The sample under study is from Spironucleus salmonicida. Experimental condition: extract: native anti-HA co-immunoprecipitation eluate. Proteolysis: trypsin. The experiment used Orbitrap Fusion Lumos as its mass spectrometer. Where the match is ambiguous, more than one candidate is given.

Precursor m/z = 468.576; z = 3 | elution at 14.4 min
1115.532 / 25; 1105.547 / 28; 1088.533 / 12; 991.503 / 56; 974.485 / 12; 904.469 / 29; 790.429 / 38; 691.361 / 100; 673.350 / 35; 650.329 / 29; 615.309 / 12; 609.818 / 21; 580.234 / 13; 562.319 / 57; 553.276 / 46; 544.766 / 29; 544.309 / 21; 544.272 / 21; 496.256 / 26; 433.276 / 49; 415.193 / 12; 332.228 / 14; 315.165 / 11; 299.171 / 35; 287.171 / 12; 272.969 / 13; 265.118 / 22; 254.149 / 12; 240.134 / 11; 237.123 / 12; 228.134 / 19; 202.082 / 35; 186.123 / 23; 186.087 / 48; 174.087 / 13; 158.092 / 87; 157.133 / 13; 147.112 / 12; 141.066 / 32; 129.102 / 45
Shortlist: {"NAINSNVEETGKK": 0.99}
Formula: C57H98N18O23
Theoretical neutral mass: 1402.7052 Da
Intensity explained: 82%
Bonds covered: 10 of 12
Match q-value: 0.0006
Taxon: Spironucleus salmonicida
Neutral mass: 1402.706 Da
Order taken from the database: N1-A2, G11-K12
Ion assignments: 691.36 y6, 158.09 a2, 562.32 y5, 991.50 y9, 433.28 y4, 186.09 b2, 553.28 y10²⁺, 129.10 y1-H2O, 790.43 y7, 673.35 y6-H2O, 299.17 b3, 202.08 internal NS, 904.47 y8, 544.77 y10-NH3²⁺, 1105.55 y10, 496.26 y9²⁺, 186.12 internal GK, 544.31 y5-H2O, 544.27 y10-H2O²⁺, 609.82 y11²⁺, 228.13 internal IN, 332.23 y3, 174.09 internal NS-CO, 287.17 internal TGK, 974.49 y9-NH3, 415.19 internal NSNV, 147.11 y1, 315.17 internal INS